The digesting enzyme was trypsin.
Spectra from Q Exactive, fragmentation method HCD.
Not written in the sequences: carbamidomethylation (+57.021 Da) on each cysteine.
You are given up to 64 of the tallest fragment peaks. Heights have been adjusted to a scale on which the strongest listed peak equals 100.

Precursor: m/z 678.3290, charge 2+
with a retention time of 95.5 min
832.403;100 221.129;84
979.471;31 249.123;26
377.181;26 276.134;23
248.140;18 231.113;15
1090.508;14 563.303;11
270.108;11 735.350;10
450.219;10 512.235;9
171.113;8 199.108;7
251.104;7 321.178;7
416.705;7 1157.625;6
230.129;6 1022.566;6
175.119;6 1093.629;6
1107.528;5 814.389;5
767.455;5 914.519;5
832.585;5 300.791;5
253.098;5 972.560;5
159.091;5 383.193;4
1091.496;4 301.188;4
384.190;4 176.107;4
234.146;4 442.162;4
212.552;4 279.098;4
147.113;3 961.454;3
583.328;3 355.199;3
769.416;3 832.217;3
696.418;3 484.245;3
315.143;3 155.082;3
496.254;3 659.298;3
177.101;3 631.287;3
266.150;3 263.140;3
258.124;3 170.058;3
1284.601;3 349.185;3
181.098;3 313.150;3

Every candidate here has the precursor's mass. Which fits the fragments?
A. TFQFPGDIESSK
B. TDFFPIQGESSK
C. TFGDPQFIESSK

Answer: A (TFQFPGDIESSK). b and y ion matches: 12 for A, 4 for B and 7 for C.

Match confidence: secure, 99%
Peak assignments: 147.113 [y1] | 234.146 [y2] | 321.178 [y3] | 450.219 [y4] | 563.303 [y5] | 735.350 [y7] | 832.403 [y8] | 416.705 [y8^2] | 979.471 [y9] | 1107.528 [y10] | 249.123 [b2] | 377.181 [b3] | 814.389 [y8-H2O] | 961.454 [y9-H2O] | 1090.508 [y10-NH3] | 231.113 [b2-H2O] | 221.129 [a2] | 349.185 [a3] | 155.082 [int PG] | 248.140 [int FQ-CO] | 270.108 [int PGD] | 276.134 [int FQ] | 383.193 [int PGDI] | 512.235 [int PGDIE]